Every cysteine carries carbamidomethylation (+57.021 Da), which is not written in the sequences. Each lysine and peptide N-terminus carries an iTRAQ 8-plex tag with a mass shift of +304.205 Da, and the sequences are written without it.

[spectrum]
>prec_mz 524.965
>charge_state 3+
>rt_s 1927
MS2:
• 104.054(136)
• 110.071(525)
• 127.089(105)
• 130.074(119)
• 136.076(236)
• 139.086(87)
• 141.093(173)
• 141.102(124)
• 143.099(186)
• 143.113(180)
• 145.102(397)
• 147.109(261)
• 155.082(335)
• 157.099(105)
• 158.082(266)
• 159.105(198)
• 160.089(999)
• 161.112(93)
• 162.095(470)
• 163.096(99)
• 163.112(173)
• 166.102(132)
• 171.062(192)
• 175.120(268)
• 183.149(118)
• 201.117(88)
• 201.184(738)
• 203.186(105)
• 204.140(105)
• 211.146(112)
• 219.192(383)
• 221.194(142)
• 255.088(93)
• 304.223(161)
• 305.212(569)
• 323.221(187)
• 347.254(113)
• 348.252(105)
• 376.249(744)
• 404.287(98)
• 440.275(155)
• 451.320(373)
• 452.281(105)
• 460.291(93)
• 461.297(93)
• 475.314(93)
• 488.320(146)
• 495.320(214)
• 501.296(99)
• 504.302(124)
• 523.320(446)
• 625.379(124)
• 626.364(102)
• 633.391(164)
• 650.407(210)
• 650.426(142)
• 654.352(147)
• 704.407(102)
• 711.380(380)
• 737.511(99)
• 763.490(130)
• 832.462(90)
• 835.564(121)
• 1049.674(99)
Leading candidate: AQAEMLHVLTR (95%)
Backbone bonds with an ion: 5 of 10
Residues whose order the peaks leave open: A3-L6, V8-T10
What each peak is:
104.054	Imm-M
110.071	Imm-H
130.074	y2-NH3^2+
175.120	y1
305.212	whole tag
348.252	a1
376.249	b1
488.320	y4
504.302	b2
625.379	y5

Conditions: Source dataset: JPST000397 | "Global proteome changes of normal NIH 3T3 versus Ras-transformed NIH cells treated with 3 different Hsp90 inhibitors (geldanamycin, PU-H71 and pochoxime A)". Biological source: Mus musculus. Sample conditions: material: cultured fibroblast cells; time: 24 h treatment; medium: DMEM with 10% fetal bovine serum; mixed in run: normal NIH-3T3 and Ras-transformed NIH-3T3 cells treated with vehicle (DMSO), geldanamycin, PU-H71 or pochoxime A. The proteins had been digested by trypsin. Instrument = TripleTOF 5600.